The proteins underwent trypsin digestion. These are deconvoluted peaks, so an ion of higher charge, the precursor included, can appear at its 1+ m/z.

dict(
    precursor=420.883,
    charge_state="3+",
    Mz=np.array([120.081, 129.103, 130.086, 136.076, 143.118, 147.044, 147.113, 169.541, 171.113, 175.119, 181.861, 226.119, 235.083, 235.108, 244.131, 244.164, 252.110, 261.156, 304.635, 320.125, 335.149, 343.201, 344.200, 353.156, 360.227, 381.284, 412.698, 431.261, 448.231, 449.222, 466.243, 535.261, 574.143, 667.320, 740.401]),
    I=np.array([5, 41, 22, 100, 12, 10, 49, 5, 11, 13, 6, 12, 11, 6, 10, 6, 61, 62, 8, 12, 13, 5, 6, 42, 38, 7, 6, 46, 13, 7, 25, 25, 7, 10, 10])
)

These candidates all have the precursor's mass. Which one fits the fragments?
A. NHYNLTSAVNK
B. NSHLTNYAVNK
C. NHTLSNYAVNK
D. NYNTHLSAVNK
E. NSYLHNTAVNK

C fits best.

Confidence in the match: almost certain
Labelled peaks:
129.103,y_1-18
130.086,y_1-17
136.076,Imm-Y
143.118,internal AV-28
147.113,y_1
171.113,internal AV
235.083,b_2-17
235.108,internal YA
244.131,y_2-17
252.110,b_2
261.156,y_2
335.149,b_3-18
343.201,y_3-17
353.156,b_3
360.227,y_3
431.261,y_4
448.231,b_4-18
449.222,b_4-17
466.243,b_4
535.261,b_5-18
667.320,b_6